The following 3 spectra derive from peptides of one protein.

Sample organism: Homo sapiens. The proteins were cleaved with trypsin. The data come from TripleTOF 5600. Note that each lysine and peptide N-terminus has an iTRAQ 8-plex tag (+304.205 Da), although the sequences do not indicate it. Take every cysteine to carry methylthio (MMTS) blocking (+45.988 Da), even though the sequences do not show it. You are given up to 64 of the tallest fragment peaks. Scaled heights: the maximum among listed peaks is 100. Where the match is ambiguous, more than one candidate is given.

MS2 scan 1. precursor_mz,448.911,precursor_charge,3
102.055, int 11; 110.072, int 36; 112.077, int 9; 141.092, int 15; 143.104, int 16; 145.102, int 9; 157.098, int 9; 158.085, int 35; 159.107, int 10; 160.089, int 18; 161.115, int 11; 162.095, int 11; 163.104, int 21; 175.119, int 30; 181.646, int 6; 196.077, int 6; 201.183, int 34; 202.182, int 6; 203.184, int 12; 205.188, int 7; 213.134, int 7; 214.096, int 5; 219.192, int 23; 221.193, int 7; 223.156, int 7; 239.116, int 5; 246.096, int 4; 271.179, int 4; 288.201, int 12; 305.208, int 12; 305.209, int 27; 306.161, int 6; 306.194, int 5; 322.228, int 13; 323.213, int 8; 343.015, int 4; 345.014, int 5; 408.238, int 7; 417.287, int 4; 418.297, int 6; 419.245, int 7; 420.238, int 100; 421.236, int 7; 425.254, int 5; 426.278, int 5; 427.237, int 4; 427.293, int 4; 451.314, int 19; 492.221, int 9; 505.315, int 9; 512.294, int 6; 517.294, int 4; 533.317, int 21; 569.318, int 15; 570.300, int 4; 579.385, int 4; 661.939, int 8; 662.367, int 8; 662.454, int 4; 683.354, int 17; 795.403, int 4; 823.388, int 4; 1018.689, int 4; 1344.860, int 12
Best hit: DLENGSHIR
Confidence in the match: high, 99%
Explained peaks:
imm(E) 102.06
imm(H) 110.07
y1 175.12
y3++ 213.13
y2-NH3 271.18
y2 288.20
intact tag 305.21
y3-NH3 408.24
b1 420.24
y3 425.25
y4 512.29
b2 533.32
y5 569.32
b3 662.37
y6 683.35

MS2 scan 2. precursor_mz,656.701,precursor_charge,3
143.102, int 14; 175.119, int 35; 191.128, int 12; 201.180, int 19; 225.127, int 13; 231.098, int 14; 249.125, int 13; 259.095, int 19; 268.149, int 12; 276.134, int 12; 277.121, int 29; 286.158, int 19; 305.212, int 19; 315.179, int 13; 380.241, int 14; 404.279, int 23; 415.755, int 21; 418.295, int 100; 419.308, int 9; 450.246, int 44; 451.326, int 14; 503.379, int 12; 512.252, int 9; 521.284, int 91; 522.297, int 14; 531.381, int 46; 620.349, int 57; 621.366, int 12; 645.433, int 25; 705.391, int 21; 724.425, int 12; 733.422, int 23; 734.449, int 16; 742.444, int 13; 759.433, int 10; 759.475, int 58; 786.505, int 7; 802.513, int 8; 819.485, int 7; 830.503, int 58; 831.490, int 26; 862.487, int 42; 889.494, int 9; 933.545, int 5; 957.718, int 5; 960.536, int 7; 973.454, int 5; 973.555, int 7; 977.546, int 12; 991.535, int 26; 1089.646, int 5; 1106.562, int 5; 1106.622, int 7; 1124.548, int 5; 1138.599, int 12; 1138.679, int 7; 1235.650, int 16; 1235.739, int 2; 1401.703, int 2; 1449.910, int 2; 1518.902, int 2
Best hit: LLNNAFEELVAFQR
Confidence in the match: high, 99%
Explained peaks:
y1 175.12
int. EE-CO 231.10
int. FE-CO 249.13
int. EE 259.10
int. FQ 276.13
int. FE 277.12
intact tag 305.21
b1 418.30
y3 450.25
a2 503.38
y4 521.28
b2 531.38
y5 620.35
b3 645.43
y6 733.42
b4-NH3 742.44
b4 759.48
a5 802.51
b5 830.50
y7 862.49
b6-NH3 960.54
y8 991.54
b7 1106.62
y9 1138.60
b8 1235.65

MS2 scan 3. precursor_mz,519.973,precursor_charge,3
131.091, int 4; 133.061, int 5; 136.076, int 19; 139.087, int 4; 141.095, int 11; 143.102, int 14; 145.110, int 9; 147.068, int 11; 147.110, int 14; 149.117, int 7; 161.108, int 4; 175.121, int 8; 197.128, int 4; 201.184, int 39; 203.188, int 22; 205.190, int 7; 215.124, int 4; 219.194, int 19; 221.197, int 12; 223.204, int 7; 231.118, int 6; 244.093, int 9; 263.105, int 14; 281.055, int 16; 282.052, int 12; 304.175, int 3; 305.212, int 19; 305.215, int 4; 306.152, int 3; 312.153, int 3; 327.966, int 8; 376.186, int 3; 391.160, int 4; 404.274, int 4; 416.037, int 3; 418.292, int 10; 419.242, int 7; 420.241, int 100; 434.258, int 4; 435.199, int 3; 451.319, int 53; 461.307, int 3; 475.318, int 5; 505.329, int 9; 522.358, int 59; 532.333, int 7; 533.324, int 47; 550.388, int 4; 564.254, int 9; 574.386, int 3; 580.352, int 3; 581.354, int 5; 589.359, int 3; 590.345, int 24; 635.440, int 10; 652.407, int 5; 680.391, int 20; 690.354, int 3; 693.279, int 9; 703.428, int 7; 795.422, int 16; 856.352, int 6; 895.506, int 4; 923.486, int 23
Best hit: DIFDQLAK
Confidence in the match: high, 99%
Explained peaks:
int. DQ 244.09
int. FD 263.11
intact tag 305.21
int. IFD 376.19
int. FDQ 391.16
b1 420.24
y1 451.32
a2 505.33
y2 522.36
b2 533.32
y3 635.44
b3 680.39
b4 795.42
b5 923.49

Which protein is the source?
DNA replication licensing factor MCM3 (MCM3, P25205).

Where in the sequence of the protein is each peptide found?
LLNNAFEELVAFQR (65-78), DIFDQLAK (294-301), DLENGSHIR (328-336).

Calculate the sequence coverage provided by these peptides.
4% of the protein: 31 of 808 residues.